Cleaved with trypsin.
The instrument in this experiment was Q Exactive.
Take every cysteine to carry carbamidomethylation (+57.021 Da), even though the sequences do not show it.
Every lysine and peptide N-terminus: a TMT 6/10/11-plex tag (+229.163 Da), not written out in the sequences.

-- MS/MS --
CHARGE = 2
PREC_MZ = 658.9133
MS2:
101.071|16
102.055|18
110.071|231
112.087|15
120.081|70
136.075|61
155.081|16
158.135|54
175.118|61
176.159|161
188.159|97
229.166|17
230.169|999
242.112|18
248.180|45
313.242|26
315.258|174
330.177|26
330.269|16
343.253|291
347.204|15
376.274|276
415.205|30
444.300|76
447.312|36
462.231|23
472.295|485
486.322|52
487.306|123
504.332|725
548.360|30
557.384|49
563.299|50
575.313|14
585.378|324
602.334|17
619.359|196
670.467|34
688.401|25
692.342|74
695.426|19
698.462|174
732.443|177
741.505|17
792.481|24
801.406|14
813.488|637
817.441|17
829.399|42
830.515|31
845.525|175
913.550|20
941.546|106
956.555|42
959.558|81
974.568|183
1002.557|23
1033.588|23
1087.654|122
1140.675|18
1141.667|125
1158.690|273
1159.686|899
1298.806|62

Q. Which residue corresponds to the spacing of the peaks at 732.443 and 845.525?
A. Observed difference: 113.082. Matching residue: leucine or isoleucine (L/I). Residue mass: 113.084.

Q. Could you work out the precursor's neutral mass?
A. Taking the proton mass 1.00728 off the m/z and then multiplying by 2 gives 1315.812 Da.

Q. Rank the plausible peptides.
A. LELLDQK (confidence 99%)

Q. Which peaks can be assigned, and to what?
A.
376.274 y1 +K
504.332 y2 +Q
619.359 y3 +D
732.443 y4 +L
845.525 y5 +L
974.568 y6 +E
343.253 b1 +L
472.295 b2 +E
585.378 b3 +L
698.462 b4 +L
813.488 b5 +D
941.546 b6 +Q
486.322 y2-H2O
487.306 y2-NH3
602.334 y3-NH3
956.555 y6-H2O
315.258 a1
444.300 a2
557.384 a3
670.467 a4
913.550 a6
101.071 imm Q
102.055 imm E
230.169 tag ion

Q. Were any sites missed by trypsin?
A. Count: 0.

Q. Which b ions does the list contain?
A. b1, b2, b3, b4, b5 and b6.

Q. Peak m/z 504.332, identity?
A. m/z 504.332 = y2; the last 2 residues (QK), charge 1+.